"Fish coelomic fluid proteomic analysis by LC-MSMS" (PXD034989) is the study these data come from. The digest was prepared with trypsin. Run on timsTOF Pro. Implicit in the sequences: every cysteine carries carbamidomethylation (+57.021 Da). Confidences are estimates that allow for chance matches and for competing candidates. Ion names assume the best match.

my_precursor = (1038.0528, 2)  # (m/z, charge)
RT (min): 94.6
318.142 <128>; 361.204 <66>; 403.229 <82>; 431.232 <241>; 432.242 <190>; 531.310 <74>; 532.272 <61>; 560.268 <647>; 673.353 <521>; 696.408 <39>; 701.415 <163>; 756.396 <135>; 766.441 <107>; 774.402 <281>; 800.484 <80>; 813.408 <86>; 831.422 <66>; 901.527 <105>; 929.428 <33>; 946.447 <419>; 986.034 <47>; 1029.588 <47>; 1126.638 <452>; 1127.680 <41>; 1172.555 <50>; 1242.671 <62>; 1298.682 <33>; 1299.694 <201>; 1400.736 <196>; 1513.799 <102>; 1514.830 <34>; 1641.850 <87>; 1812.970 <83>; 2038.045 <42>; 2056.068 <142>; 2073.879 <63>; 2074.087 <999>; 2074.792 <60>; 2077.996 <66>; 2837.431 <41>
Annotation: 361.20 [y3+], 432.24 [y4+], 531.31 [y5+], 701.42 [y7+], 800.48 [y8+], 901.53 [y9+], 1029.59 [y11+], 1126.64 [y12+], 1298.68 [y14+]
Best candidate: MFGLKVTGDPGATVGLVAVDK
Assignment confidence: probable
Share of listed intensity explained: 19%
Observed mass: 2074.091 Da
Residues the ladder does not order: M1-T7, G8-D9, G11-A12, G15-L16, V19-K21